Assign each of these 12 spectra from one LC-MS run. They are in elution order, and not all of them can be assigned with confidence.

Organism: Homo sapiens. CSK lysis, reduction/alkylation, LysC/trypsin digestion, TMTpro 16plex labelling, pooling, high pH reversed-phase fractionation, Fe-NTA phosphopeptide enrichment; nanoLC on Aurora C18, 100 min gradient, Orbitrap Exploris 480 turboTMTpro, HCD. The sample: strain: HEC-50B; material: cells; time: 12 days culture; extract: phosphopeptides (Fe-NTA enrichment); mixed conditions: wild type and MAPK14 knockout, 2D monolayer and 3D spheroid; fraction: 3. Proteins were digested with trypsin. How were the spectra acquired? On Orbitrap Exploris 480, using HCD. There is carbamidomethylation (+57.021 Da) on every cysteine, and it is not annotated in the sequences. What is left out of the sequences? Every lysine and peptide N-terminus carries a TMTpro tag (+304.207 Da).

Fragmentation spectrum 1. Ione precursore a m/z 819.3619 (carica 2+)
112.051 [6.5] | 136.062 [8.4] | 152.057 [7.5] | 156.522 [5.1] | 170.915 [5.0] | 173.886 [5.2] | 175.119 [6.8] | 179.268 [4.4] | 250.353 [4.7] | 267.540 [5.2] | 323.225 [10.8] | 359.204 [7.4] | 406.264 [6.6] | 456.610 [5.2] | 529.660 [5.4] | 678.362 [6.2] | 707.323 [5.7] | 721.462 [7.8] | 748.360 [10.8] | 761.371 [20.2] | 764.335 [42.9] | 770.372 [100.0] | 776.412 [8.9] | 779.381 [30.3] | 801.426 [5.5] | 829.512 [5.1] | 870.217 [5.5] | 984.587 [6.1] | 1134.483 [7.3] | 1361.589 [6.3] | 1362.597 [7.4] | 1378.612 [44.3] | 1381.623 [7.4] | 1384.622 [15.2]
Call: TVS[Phospho]SDGCSTPSR
Assignment confidence: 50%
Other possibilities: TVSS[Phospho]DGCSTPSR (prob. 40%)
The peaks do not settle the modification site.
Measured neutral mass: 1636.709 Da
Peak annotations for the leading candidate: y1 at 175.119; y3 at 359.204; b1 at 406.264; y6 at 707.323; y7 at 764.335; parent-H3PO4 2+ at 770.372; b5-H3PO4 at 776.412; y11-H3PO4 at 1134.483

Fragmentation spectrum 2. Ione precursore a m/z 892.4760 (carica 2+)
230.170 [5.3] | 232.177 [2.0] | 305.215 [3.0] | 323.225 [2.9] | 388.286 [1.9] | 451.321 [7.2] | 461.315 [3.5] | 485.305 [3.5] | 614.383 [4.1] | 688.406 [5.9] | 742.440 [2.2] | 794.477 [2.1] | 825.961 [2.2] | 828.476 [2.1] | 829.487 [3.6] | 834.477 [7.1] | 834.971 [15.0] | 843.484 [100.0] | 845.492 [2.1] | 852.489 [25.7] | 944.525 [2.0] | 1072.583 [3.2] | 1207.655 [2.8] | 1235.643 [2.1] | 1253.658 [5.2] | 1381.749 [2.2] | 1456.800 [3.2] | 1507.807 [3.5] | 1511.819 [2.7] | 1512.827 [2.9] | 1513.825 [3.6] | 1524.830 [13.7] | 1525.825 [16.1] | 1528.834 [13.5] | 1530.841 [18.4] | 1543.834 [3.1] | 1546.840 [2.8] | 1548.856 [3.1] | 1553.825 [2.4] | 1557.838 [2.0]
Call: RTGS[Phospho]NAAQYK
Assignment confidence: 70%
Other possibilities: RT[Phospho]GSNAAQYK (prob. 30%)
The peaks do not settle the modification site.
Measured neutral mass: 1782.937 Da
Peak annotations for the leading candidate: intact tag at 305.215; y1 at 451.321; b1 at 461.315; y2 at 614.383; b4-H3PO4 at 688.406; y3 at 742.440; parent-H3PO4 2+ at 843.484; b7-H3PO4 at 944.525; b8-H3PO4 at 1072.583; b9-H3PO4 at 1235.643

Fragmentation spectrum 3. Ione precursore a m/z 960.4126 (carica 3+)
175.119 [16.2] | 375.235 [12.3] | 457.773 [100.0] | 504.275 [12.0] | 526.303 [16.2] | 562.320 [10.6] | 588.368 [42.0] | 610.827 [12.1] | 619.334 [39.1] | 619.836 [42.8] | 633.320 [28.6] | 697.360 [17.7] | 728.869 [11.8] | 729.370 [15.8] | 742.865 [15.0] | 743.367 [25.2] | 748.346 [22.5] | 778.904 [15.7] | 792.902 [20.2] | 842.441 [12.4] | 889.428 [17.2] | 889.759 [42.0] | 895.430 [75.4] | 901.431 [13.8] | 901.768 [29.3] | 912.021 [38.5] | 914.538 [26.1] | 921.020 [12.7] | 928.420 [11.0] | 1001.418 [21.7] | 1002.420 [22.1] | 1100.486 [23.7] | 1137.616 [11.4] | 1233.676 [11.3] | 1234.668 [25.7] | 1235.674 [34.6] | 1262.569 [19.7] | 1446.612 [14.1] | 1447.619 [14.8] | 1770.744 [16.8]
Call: RLPQDHADSCVVS[Phospho]S[Phospho]DDEELSR
Assignment confidence: 85%
Other possibilities: other (prob. 15%)
Modified residues: phosphorylation on S13 and phosphorylation on S14
Measured neutral mass: 2878.216 Da
Peak annotations: y1 at 175.119; y3 at 375.235; b5 2+ at 457.773; y4 at 504.275; b6 2+ at 526.303; b8-NH3 2+ at 610.827; b8 2+ at 619.334; b8 2+ 13C at 619.836; y5 at 633.320; b10 2+ at 742.865; b10 2+ 13C at 743.367; y6 at 748.346; b5 at 914.538

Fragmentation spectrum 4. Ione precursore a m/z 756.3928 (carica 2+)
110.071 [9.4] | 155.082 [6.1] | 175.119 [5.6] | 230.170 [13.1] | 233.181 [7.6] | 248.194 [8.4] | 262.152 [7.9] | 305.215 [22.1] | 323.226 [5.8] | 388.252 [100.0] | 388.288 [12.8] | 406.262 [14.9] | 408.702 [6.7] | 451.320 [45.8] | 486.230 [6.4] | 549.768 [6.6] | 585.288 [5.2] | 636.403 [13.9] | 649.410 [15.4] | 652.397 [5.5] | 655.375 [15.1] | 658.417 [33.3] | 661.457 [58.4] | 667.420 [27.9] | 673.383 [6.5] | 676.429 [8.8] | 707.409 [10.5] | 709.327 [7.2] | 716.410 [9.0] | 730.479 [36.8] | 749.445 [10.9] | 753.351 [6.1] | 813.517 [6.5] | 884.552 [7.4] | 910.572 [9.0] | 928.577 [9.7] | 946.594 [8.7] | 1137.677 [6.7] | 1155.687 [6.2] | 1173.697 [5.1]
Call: T[Phospho]PTS[Phospho]PLK
Assignment confidence: 85%
Other possibilities: T[Phospho]PT[Phospho]SPIK (prob. 5%)
Modified residues: phosphorylation on T1 and phosphorylation on S4
Measured neutral mass: 1510.771 Da
Peak annotations for the leading candidate: intact tag at 305.215; y1 at 451.320; b1 at 486.230; y3 at 661.457; parent-H3PO4 2+ at 707.409; y4-H3PO4 at 730.479; b4-H3PO4 at 753.351; y6-H3PO4 at 928.577

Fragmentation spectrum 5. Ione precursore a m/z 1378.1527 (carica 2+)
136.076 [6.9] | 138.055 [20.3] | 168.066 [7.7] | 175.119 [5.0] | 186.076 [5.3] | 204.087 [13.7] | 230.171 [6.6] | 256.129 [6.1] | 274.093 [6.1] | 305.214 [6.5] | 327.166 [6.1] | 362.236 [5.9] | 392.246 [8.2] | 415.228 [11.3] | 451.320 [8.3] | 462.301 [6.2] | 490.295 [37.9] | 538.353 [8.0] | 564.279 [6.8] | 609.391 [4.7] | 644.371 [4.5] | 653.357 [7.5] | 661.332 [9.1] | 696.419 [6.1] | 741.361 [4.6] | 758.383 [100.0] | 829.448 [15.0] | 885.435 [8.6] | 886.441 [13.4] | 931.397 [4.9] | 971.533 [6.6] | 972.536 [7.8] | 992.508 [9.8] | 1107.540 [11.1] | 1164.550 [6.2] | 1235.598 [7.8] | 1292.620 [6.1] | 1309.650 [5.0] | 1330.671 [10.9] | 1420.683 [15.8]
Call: SFNYS[Phospho]PNSSTSEVSSTSASK
Assignment confidence: 55%
Other possibilities: SFNYSPNSSTS[Phospho]EVSSTSASK (prob. 10%); SFNYSPNSS[Phospho]TSEVSSTSASK (prob. 10%); SFNYSPNS[Phospho]STSEVSSTSASK (prob. 10%); other (prob. 15%)
The peaks do not settle the modification site.
Measured neutral mass: 2754.291 Da
Peak annotations for the leading candidate: Y immonium at 136.076; intact tag at 305.214; b1 at 392.246; y1 at 451.320; y2 at 538.353; y3 at 609.391; b3 at 653.357; y4 at 696.419; b5-H3PO4 at 885.435; y7 at 971.533; y7 13C at 972.536

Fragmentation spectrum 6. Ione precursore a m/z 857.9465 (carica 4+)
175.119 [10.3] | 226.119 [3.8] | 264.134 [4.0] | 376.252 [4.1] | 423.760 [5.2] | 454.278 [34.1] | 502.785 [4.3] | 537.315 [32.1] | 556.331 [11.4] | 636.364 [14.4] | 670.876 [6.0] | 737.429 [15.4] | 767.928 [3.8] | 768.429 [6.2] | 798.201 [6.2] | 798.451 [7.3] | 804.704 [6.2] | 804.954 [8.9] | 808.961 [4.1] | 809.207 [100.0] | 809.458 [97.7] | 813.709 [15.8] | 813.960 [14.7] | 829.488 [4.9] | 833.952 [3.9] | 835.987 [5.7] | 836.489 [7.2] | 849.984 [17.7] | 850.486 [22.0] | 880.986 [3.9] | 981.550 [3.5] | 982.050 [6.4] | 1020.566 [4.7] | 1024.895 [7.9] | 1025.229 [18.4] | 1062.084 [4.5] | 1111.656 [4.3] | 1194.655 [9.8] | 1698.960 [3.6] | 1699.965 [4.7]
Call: AATAARPPAPPPAPQPPS[Phospho]PTPS[Phospho]PPRPTLAR
Assignment confidence: 85%
Other possibilities: other (prob. 15%)
Modified residues: phosphorylation on S18 and phosphorylation on S22
Measured neutral mass: 3427.757 Da
Peak annotations: y1 at 175.119; b1 at 376.252; b6 2+ at 423.760; y8 2+ at 454.278; y10-H3PO4 2+ at 537.315; b9 2+ at 556.331; y12-H3PO4 2+ at 636.364; b13 2+ at 737.429; b6-NH3 at 829.488; b15 2+ at 849.984; b15 2+ 13C at 850.486; b18-H3PO4 2+ at 981.550; b18-H3PO4 2+ 13C at 982.050; b9 at 1111.656; b15 at 1698.960; b15 13C at 1699.965

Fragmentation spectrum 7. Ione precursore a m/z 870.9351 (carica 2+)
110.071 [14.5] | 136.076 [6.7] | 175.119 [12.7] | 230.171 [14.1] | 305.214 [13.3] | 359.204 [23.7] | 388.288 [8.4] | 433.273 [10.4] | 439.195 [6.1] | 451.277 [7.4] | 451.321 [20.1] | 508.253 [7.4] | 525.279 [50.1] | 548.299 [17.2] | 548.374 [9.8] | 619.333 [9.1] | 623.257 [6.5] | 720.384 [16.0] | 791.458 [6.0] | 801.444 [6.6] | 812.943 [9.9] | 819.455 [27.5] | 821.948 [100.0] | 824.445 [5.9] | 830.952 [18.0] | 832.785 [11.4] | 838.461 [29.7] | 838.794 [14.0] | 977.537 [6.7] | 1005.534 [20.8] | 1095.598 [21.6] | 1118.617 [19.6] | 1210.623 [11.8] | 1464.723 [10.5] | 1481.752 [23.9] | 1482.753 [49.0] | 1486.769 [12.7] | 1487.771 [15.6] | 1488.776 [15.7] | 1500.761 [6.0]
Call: QDATVWIPS[Phospho]PSR
Assignment confidence: 98%
Modified residues: phosphorylation on S9
Measured neutral mass: 1739.856 Da
Peak annotations: y1 at 175.119; intact tag at 305.214; y3 at 359.204; b1 at 433.273; y5-H3PO4 at 525.279; b2 at 548.299; b3 at 619.333; y5 at 623.257; b4 at 720.384; a5 at 791.458; b5-H2O at 801.444; b5 at 819.455; parent-H3PO4 2+ at 821.948; y7-H3PO4 at 824.445; a6 at 977.537; b6 at 1005.534; y10-H3PO4 at 1095.598; b7 at 1118.617; y11-H3PO4 at 1210.623

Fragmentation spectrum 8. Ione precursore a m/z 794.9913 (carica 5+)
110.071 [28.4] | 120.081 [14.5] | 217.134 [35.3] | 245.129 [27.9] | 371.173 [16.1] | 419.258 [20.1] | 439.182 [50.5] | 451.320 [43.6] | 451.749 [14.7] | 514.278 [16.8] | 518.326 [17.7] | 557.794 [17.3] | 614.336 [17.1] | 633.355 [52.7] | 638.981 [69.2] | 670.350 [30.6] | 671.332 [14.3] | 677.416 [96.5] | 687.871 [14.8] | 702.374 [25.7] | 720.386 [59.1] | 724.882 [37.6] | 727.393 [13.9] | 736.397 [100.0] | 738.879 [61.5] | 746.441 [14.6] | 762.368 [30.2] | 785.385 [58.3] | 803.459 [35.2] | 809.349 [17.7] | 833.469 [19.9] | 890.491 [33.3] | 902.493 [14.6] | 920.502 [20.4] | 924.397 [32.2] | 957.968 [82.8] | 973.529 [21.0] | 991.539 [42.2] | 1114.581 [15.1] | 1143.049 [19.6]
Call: NVDSLSAPHNHPPEDPFGSVPFISHSGS[Phospho]PEK
Assignment confidence: 99%
Modified residues: phosphorylation on S28
Measured neutral mass: 3969.920 Da
Peak annotations: H immonium at 110.071; F immonium at 120.081; internal PF-CO at 217.134; internal PF at 245.129; b1 at 419.258; internal PPED at 439.182; y1 at 451.320; y7-H3PO4 2+ at 514.278; b2 at 518.326; y8-H3PO4 2+ at 557.794; y9-H3PO4 2+ at 614.336; b3 at 633.355; b15 3+ at 638.981; b10 2+ at 670.350; b16 3+ at 671.332; y3 at 677.416; y10-H3PO4 2+ at 687.871; b4-H2O at 702.374; b4 at 720.386; y11-H3PO4 2+ at 736.397; b11 2+ at 738.879; y4-H3PO4 at 746.441; y11 2+ at 785.385; y5-H3PO4 at 803.459; b5 at 833.469; y6-H3PO4 at 890.491; b6-H2O at 902.493; b6 at 920.502; b15 2+ at 957.968; b7-H2O at 973.529; b7 at 991.539; y8-H3PO4 at 1114.581; b19-H2O 2+ at 1143.049

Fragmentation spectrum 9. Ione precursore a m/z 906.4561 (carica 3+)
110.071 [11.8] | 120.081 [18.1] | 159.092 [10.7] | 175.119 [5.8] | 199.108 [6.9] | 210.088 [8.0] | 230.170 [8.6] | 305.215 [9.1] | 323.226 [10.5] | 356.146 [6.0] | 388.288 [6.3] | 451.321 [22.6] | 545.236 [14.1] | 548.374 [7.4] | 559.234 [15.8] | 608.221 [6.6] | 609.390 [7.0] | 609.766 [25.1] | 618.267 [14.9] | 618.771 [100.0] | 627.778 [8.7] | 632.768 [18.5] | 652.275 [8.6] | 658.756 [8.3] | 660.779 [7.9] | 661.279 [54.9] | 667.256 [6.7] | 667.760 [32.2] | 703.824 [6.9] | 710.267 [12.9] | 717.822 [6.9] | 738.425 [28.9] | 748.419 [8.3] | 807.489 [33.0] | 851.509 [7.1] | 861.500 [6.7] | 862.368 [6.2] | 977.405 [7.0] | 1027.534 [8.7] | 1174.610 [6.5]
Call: SFSLSSNFTT[Phospho]PEEVPTGTK
Assignment confidence: 75%
Other possibilities: SFSLSSNFT[Phospho]TPEEVPTGTK (prob. 15%)
The peaks do not settle the modification site.
Measured neutral mass: 2716.346 Da
Peak annotations for the leading candidate: F immonium at 120.081; intact tag at 305.215; y1 at 451.321; y3 at 609.390; y5 at 807.489; b7 at 1027.534; b8 at 1174.610

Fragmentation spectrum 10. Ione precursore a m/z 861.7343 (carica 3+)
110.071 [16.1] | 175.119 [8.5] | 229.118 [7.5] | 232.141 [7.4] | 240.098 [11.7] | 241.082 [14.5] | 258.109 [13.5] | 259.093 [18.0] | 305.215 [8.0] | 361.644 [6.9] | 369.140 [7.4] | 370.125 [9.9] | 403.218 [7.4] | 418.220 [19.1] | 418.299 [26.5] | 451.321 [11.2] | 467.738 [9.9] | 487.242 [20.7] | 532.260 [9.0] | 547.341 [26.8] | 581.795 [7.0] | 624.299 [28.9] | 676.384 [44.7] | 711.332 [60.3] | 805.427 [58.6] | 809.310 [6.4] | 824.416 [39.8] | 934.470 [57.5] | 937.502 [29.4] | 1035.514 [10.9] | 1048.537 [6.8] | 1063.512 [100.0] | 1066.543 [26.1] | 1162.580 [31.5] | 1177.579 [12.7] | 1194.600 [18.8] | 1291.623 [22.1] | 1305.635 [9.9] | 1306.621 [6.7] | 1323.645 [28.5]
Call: IEEEEEVEQELLSHS[Phospho]WGR
Assignment confidence: 99%
Modified residues: phosphorylation on S15
Measured neutral mass: 2582.181 Da
Peak annotations: H immonium at 110.071; y1 at 175.119; internal EV at 229.118; y2 at 232.141; internal EQ-H2O at 240.098; internal EE-H2O at 241.082; internal EQ at 258.109; internal EE at 259.093; intact tag at 305.215; y5 2+ at 361.644; y3 at 418.220; b1 at 418.299; y4-H3PO4 at 487.242; b2 at 547.341; y5-H3PO4 at 624.299; b3 at 676.384; y6-H3PO4 at 711.332; b4 at 805.427; y6 at 809.310; y7-H3PO4 at 824.416; b5 at 934.470; y8-H3PO4 at 937.502; a6 at 1035.514; b6 at 1063.512; y9-H3PO4 at 1066.543; b7 at 1162.580; y10-H3PO4 at 1194.600; b8 at 1291.623; y11-H3PO4 at 1323.645

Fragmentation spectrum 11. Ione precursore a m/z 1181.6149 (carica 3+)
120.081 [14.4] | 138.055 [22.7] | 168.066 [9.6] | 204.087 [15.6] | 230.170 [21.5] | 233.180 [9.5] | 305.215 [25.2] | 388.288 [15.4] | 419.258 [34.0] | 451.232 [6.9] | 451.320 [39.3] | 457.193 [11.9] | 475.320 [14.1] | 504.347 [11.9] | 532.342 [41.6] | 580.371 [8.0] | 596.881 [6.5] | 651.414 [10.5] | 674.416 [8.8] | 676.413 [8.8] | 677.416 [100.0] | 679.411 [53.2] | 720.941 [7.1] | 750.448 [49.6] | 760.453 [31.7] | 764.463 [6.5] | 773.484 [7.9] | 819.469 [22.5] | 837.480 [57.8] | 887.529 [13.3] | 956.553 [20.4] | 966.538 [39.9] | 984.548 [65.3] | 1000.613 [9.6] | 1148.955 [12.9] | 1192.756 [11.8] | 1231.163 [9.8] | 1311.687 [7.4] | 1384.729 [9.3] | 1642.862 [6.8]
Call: NLFASFPTEESSINYTFKT[Phospho]PEK
Assignment confidence: 99%
Modified residues: phosphorylation on T19
Measured neutral mass: 3541.823 Da
Peak annotations: F immonium at 120.081; intact tag at 305.215; b1 at 419.258; y1 at 451.320; internal PTEE at 457.193; a2 at 504.347; b2 at 532.342; y5-H3PO4 2+ at 596.881; a3 at 651.414; y3 at 677.416; b3 at 679.411; y7-H3PO4 2+ at 720.941; b4 at 750.448; y4-H3PO4 at 760.453; b5-H2O at 819.469; b5 at 837.480; a6 at 956.553; b6-H2O at 966.538; b6 at 984.548; parent-H3PO4 3+ at 1148.955; y5-H3PO4 at 1192.756; y16-H3PO4 2+ at 1231.163; b9 at 1311.687; b19-H3PO4 2+ at 1384.729

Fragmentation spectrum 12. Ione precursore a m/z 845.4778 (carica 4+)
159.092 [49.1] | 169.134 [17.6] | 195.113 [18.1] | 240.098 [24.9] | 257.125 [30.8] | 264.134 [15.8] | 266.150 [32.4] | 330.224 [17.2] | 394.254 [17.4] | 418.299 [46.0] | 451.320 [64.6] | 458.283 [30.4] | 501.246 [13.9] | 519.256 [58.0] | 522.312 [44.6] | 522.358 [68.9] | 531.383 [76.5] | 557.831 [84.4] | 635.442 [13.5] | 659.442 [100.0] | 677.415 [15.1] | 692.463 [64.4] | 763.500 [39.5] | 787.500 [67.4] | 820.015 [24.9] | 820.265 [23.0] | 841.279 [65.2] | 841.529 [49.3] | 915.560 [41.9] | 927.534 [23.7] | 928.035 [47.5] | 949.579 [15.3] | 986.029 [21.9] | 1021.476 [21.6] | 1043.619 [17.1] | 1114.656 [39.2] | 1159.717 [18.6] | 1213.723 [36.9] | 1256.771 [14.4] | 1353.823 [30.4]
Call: LLQQQQAVPVPPAPSS[Phospho]PPPLWAGLAK
Assignment confidence: 80%
Other possibilities: LLQQQQAVPVPPAPS[Phospho]SPPPLWAGLAK (prob. 20%)
The peaks do not settle the modification site.
Measured neutral mass: 3377.882 Da
Peak annotations for the leading candidate: W immonium at 159.092; internal PP at 195.113; internal QQ at 257.125; internal PPA at 266.150; b1 at 418.299; y1 at 451.320; y2 at 522.358; b2 at 531.383; y3 at 635.442; b3 at 659.442; y10 2+ at 677.415; y4 at 692.463; y5 at 763.500; b4 at 787.500; b5 at 915.560; y6 at 949.579; b6 at 1043.619; b7 at 1114.656; y8 at 1159.717; b8 at 1213.723; y9 at 1256.771; y10 at 1353.823